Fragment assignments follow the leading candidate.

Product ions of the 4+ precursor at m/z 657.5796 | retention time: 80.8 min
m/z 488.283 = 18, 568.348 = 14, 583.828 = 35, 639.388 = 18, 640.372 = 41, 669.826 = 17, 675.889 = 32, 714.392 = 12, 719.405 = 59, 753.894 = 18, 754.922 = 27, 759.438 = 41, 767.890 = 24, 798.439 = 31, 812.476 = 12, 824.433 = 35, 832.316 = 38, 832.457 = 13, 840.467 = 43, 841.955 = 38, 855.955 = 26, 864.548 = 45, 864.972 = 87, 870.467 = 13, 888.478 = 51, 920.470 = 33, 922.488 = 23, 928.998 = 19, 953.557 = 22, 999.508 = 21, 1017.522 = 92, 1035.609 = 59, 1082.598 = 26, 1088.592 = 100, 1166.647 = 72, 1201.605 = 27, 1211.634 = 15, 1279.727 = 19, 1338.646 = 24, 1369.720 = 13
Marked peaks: 583.828 y(11)(2+), 640.372 y(12)(2+), 675.889 y(13)(2+), 719.405 y(14)(2+), 754.922 y(15)(2+), 798.439 y(16)(2+), 832.316 b(7), 841.955 y(17)(2+), 864.548 y(8), 1035.609 y(10), 1166.647 y(11), 1279.727 y(12)
Assignment: YFDSFGDLSSASAIMGNPKVKAHGK
Est. probability: 90%
Chemical formula: C117H179N31O36S; Calculated mass: 2626.2850 Da; Precursor error: +1.6 ppm; Intensity explained: 37%; Measured neutral mass: 2626.289 Da
Further peaks fit a co-eluting peptide: LQNIRNTIEETGILAER, 3+, precursor 657.36. Ions: 488.283 y(4), 759.438 y(7), 840.467 b(7), 888.478 y(8), 953.557 b(8), 1017.522 y(9), 1082.598 b(9), 1211.634 b(10)

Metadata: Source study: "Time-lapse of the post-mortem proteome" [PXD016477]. The sample under study is from Mus musculus. Experimental condition: strain: CBB6F1; material: mandible (dentary); genotype: wild type; treatment: post-mortem at 21 °C; time: 24 h post-mortem. The protease used was trypsin. Spectra were acquired on Q Exactive.